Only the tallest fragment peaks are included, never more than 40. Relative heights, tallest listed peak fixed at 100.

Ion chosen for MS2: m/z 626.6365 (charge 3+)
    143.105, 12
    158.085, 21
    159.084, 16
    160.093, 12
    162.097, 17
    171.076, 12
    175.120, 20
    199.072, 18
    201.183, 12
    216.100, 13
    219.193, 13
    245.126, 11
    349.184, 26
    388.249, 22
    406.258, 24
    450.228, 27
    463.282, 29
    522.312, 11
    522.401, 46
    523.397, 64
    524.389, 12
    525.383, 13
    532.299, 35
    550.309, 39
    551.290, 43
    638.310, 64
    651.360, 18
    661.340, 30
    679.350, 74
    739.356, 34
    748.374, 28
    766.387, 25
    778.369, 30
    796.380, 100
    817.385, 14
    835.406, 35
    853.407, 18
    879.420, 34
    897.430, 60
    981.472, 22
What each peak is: 175.120 is y1 +R, 349.184 is y3 +SS, 450.228 is y4 +T, 638.310 is y6 +ST, 739.356 is y7 +T, 796.380 is y8 +G, 897.430 is y9 +T, 406.258 is b1 +[iTRAQ8plex]-T, 463.282 is b2 +G, 550.309 is b3 +S, 679.350 is b4 +E, 766.387 is b5 +S, 853.407 is b6 +S, 981.472 is b7 +Q, 245.126 is y2-17, 778.369 is y8-18, 879.420 is y9-18, 532.299 is b3-18, 661.340 is b4-18, 748.374 is b5-18, 835.406 is b6-18, 522.312 is a3, 651.360 is a4
Putative IDs:
- [iTRAQ8plex]-TGSESSQTGTSTTSSR (confident)
Formula: C65[13C]7H124N23[15N]O34; Theoretical neutral mass: 1876.8917 Da; Precursor mass error: -2.1 ppm; Explained intensity: 69%; Bonds covered: 13 of 15; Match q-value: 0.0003; Taxon: Homo sapiens; Stretches of unproven order: S11-T12

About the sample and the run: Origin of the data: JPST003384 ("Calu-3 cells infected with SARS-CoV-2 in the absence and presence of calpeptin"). Source species: Homo sapiens. Conditions of this sample: strain: Calu-3; material: cells. Cleavage enzyme: trypsin. Mass spectrometer: TripleTOF 5600.